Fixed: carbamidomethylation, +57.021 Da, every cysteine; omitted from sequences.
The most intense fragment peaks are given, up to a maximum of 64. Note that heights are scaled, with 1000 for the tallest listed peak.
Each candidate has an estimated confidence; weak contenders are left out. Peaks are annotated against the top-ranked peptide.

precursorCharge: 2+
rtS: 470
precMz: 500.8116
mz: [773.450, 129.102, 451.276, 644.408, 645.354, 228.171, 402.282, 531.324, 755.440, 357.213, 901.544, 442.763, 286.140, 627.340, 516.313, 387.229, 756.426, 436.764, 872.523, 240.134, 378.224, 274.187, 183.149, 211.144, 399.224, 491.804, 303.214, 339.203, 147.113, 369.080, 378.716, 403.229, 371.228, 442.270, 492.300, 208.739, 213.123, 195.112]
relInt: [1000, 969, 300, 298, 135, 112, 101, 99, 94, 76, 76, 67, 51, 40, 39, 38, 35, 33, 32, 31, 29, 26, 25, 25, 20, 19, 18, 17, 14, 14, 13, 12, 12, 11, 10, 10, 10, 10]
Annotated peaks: y6 773.450, y1-18 129.102, y7^2 451.276, y5 644.408, b2 228.171, y3 402.282, y4 531.324, y6-18 755.440, b3 357.213, y7 901.544, y7-17^2 442.763, y6^2 387.229, y6-17 756.426, y6-18^2 378.224, b2-17 211.144, prec-18^2 491.804, y2 303.214, b3-18 339.203, y1 147.113, y6-17^2 378.716, internal KEL 371.228, y7-18^2 442.270, prec-17^2 492.300
Possible sequences: {"VKELEVRK": 0.99}
PTMs: none | Chemical formula: C44H81N13O13 | Calculated monoisotopic mass: 999.6077 Da | Explained intensity: 88% | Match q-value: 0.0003 | From protein: NADH dehydrogenase [ubiquinone] 1 beta subcomplex subunit 5, mitochondrial (NDUFB5, O43674) | Position in protein: 151-158 | Organism: Homo sapiens | Precursor neutral mass: 999.609 Da | Stretches of unproven order: none

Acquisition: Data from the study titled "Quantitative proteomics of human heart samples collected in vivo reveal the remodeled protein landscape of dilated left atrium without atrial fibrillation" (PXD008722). Sample organism: Homo sapiens. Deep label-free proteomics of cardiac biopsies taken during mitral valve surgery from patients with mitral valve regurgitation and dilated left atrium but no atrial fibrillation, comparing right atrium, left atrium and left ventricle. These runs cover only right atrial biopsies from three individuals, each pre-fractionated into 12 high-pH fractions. Sample details: material: right atrium biopsy; clinical group: mitral valve regurgitation; fraction: 10. Enzyme: trypsin. Instrument: Q Exactive; fragmentation: HCD.